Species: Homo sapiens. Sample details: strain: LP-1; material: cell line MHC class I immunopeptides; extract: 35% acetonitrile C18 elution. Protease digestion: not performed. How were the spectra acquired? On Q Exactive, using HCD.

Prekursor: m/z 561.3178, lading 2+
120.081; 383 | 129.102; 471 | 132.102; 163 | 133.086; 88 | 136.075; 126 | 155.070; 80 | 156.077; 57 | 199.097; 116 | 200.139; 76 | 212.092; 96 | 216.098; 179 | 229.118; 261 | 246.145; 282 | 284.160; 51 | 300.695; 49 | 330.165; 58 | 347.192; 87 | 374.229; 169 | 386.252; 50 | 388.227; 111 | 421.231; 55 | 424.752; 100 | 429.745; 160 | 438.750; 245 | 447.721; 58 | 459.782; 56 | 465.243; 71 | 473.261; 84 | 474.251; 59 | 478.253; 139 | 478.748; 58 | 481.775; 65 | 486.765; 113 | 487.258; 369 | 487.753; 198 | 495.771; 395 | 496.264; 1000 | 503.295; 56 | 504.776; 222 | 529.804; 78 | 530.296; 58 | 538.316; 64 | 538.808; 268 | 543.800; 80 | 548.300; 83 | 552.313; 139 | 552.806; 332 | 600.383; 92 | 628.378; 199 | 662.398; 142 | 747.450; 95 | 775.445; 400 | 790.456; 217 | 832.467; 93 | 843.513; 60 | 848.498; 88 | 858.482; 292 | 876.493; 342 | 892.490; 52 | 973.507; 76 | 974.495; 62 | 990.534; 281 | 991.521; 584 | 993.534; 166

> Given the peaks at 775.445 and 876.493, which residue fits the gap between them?
The two peaks differ by 101.048; this matches threonine (T), residue mass 101.048.

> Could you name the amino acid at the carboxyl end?
L/I = leucine or isoleucine.

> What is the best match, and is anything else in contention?
KTREIFTNL (confident, 99%)

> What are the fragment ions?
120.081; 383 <imm(F)> | 129.102; 471 <n/a> | 132.102; 163 <y1> | 133.086; 88 <n/a> | 136.075; 126 <n/a> | 155.070; 80 <n/a> | 156.077; 57 <n/a> | 199.097; 116 <n/a> | 200.139; 76 <n/a> | 212.092; 96 <n/a> | 216.098; 179 <int(TN)> | 229.118; 261 <y2-NH3> | 246.145; 282 <y2> | 284.160; 51 <n/a> | 300.695; 49 <n/a> | 330.165; 58 <y3-NH3> | 347.192; 87 <y3> | 374.229; 169 <n/a> | 386.252; 50 <b3> | 388.227; 111 <b6++> | 421.231; 55 <n/a> | 424.752; 100 <n/a> | 429.745; 160 <b7-H2O++> | 438.750; 245 <b7++> | 447.721; 58 <n/a> | 459.782; 56 <n/a> | 465.243; 71 <n/a> | 473.261; 84 <n/a> | 474.251; 59 <n/a> | 478.253; 139 <n/a> | 478.748; 58 <n/a> | 481.775; 65 <n/a> | 486.765; 113 <b8-H2O++> | 487.258; 369 <b8-NH3++> | 487.753; 198 <n/a> | 495.771; 395 <b8++> | 496.264; 1000 <n/a> | 503.295; 56 <n/a> | 504.776; 222 <n/a> | 529.804; 78 <n/a> | 530.296; 58 <n/a> | 538.316; 64 <n/a> | 538.808; 268 <n/a> | 543.800; 80 <n/a> | 548.300; 83 <n/a> | 552.313; 139 <precursor-H2O++> | 552.806; 332 <precursor-NH3++> | 600.383; 92 <a5> | 628.378; 199 <b5> | 662.398; 142 <n/a> | 747.450; 95 <a6> | 775.445; 400 <b6> | 790.456; 217 <n/a> | 832.467; 93 <n/a> | 843.513; 60 <n/a> | 848.498; 88 <a7> | 858.482; 292 <b7-H2O> | 876.493; 342 <b7> | 892.490; 52 <y7> | 973.507; 76 <b8-NH3> | 974.495; 62 <n/a> | 990.534; 281 <b8> | 991.521; 584 <n/a> | 993.534; 166 <y8>

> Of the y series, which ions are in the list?
y1, y2, y3, y7 and y8.

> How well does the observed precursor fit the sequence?
With a calculated m/z of 561.3193, the error comes to -2.7 ppm.

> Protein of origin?
DENN domain-containing protein 10 (DENND10, Q8TCE6), residues 304 to 312; number of other genes with the same peptide: 1.